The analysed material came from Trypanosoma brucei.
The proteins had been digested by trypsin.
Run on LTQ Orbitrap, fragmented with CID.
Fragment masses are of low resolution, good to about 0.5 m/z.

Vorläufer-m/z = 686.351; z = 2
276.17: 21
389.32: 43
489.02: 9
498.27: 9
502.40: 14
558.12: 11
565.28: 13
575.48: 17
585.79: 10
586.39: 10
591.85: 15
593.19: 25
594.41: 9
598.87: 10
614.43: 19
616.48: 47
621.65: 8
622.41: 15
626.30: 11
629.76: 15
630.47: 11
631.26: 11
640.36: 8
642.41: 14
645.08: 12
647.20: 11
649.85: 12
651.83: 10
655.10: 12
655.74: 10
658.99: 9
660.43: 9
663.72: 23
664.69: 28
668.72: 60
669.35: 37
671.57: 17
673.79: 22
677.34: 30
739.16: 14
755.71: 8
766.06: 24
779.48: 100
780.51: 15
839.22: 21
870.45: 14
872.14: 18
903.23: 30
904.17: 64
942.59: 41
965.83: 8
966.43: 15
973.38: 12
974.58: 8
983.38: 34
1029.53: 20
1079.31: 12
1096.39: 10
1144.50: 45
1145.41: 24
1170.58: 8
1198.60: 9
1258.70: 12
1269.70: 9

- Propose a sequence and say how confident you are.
  INDSYYNLLTR (prob. 99%)

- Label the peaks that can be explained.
  - 276.17: y2 +TR
- 389.32: y3 +L
- 502.40: y4 +L
- 616.48: y5 +N
- 779.48: y6 +Y
- 942.59: y7 +Y
- 1029.53: y8 +S
- 1144.50: y9 +D
- 1258.70: y10 +N
- 629.76: y10++
- 593.19: b5
- 870.45: b7 +YN
- 983.38: b8 +L
- 1096.39: b9 +L
- 966.43: b8-NH3
- 677.34: p-H2O++
- 780.51: y6 isotope
- 1145.41: y9 isotope

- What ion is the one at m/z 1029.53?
  The peak at m/z 1029.53 is assigned to y8, which represents the last 8 residues (SYYNLLTR), charge 1+.

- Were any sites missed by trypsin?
  None present.

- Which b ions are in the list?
  b5, b7, b8 and b9.